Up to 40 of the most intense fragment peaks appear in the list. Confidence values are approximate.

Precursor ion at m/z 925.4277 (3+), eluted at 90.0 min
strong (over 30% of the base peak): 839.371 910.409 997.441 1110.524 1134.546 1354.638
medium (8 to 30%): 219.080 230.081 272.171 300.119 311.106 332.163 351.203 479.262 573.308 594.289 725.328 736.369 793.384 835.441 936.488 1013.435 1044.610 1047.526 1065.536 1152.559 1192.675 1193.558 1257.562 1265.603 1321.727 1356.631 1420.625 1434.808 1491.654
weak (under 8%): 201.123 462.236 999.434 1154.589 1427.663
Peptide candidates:
- M[Oxidation]AILQYVTESMAYM[Oxidation]LSANMDQGFK (confident, 99%)
PTMs: oxidation on M1 and oxidation on M14; Matched intensity: 81%; Measured neutral mass: 2773.261 Da
Fragment ions: y9 at 997.441 | y10 at 1110.524 | b10-18 at 1134.546 | y8 at 910.409 | b12 at 1354.638 | y7 at 839.371 | b7 at 835.441 | y12 at 1420.625 | b3 at 332.163 | b10 at 1152.559 | y11 at 1257.562 | b6 at 736.369 | b8 at 936.488 | y11-64 at 1193.558 | b9-18 at 1047.526 | y6 at 725.328 | y13 at 1491.654 | y5 at 594.289 | y3 at 351.203 | b5 at 573.308 | y4 at 479.262 | y12-64 at 1356.631 | b2 at 219.080 | b9 at 1065.536 | internal-YM[Oxidation] at 311.106 | y13-64 at 1427.663 | y4-17 at 462.236 | internal-VT at 201.123

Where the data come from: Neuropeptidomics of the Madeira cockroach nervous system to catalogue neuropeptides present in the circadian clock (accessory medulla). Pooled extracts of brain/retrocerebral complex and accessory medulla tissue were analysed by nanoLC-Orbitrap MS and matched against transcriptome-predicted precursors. Recorded for this sample: organism: Rhyparobia maderae; material: brain and retrocerebral complex; health: healthy adult male; extract: 50% methanol, 1% formic acid. Proteins were proteolysed with trypsin. Note that the instrument was Q Exactive Plus.